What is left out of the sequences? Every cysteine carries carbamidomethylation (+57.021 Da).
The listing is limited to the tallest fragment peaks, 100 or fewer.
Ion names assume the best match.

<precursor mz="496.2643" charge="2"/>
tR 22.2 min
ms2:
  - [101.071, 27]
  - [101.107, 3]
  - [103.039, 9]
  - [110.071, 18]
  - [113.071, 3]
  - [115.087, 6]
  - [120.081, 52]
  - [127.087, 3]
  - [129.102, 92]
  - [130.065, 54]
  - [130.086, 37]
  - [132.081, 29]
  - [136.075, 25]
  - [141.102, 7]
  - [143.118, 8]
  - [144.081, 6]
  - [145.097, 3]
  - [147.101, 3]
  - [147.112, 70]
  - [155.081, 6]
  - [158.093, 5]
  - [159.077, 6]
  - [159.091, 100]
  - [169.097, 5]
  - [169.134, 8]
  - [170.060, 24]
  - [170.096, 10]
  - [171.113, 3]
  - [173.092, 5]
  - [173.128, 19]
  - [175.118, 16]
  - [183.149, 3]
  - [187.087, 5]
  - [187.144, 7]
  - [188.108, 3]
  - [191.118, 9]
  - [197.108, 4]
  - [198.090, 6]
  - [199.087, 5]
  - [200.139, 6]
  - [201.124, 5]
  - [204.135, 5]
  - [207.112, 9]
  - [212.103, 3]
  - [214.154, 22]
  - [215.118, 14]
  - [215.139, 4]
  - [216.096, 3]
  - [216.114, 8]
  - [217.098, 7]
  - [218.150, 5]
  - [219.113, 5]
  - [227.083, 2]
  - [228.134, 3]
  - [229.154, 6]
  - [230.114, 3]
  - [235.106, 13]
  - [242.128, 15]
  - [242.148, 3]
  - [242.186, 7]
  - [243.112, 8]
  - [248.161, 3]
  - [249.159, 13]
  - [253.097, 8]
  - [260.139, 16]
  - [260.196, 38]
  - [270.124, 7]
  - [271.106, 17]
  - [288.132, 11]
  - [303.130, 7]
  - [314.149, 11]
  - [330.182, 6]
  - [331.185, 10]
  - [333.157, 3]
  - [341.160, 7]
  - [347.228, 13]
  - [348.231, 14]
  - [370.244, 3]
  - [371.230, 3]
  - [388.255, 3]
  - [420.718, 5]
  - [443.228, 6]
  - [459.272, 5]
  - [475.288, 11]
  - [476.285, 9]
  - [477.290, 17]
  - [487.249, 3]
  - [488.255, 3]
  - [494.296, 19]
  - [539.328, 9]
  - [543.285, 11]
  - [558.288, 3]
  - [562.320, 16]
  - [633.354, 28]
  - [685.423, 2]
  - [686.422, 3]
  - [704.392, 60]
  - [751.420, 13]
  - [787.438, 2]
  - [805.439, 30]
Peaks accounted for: y1 +K = 147.112; y2 +L = 260.196; y3 +Q = 388.255; y4 +S = 475.288; y5 +S = 562.320; y6 +A = 633.354; y7 +A = 704.392; y8 +T = 805.439; b2 +WT = 288.132; y1-H2O = 129.102; y1-NH3 = 130.086; y2-H2O = 242.186; y3-H2O = 370.244; y3-NH3 = 371.230; b2-H2O = 270.124; b3-H2O = 341.160; a2 = 260.139; internal AAS-H2O = 212.103; internal AAS = 230.114; internal SSQ = 303.130; immonium Q = 101.071; immonium K = 101.107; immonium W = 159.091
Proposed peptides:
- WTAASSQLK [99%]
Formula: C44H70N12O14
Theoretical neutral mass: 990.5134 Da
Error: +0.6 ppm
Backbone bonds with an ion: 8 of 8
Residues whose order the peaks leave open: none

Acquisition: Origin (species): Homo sapiens. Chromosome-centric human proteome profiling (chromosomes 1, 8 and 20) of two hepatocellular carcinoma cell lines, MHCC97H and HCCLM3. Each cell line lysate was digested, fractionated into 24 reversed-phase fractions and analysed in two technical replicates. The sample: run type: fraction series; strain: HCCLM3; material: cells; health: hepatocellular carcinoma; method: Q Exactive, data-dependent LC-MS/MS. Fragmentation technique: HCD.